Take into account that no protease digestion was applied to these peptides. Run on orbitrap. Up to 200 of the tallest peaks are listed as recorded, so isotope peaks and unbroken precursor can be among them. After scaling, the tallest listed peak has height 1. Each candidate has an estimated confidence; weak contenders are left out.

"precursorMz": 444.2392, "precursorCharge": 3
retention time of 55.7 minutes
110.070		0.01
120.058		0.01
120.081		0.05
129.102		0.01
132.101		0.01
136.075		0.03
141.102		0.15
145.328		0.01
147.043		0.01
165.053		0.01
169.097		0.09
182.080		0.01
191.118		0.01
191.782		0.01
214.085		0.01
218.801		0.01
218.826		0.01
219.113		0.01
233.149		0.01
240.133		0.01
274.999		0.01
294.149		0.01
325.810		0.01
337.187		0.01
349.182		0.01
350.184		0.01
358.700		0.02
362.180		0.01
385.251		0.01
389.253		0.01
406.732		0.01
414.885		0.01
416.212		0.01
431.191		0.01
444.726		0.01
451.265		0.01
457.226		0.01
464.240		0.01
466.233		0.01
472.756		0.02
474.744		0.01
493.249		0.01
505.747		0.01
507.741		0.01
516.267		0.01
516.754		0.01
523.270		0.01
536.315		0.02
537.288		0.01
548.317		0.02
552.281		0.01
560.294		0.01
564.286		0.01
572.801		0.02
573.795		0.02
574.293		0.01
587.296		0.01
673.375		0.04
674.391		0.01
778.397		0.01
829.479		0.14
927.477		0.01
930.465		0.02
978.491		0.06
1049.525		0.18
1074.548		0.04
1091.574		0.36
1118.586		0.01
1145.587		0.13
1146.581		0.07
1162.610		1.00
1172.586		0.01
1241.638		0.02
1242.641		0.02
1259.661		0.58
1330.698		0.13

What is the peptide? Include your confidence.
APAFDRHFRTL
ID confidence: almost certain

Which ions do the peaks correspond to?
[(110.07, "imm(H)"), (120.08, "imm(F)"), (132.10, "y(1)"), (141.10, "a(2)"), (169.10, "b(2)"), (191.12, "internal-AF-28"), (219.11, "internal-AF"), (233.15, "y(2)"), (240.13, "b(3)"), (389.25, "y(3)"), (406.73, "y(6)-17^2+"), (431.19, "internal-PAFD"), (464.24, "y(7)-17^2+"), (472.76, "y(7)^2+"), (536.32, "y(4)"), (537.29, "y(8)-18^2+"), (572.80, "y(9)-18^2+"), (587.30, "internal-PAFDR"), (673.38, "y(5)"), (829.48, "y(6)"), (927.48, "y(7)-17"), (1074.55, "y(8)-17"), (1091.57, "y(8)"), (1145.59, "y(9)-17"), (1146.58, "y(9)-17 M+1"), (1162.61, "y(9)"), (1259.66, "y(10)"), (1330.70, "precursor")]

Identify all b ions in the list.
b2 and b3.

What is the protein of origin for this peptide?
Synaptojanin-1 (SYNJ1, O43426), residues 279 to 289.

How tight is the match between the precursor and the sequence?
The mass error is +1.2 ppm, as the calculated m/z is 444.2387.

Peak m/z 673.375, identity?
m/z 673.375 represents y(5), namely the last 5 residues (HFRTL), charge 1+.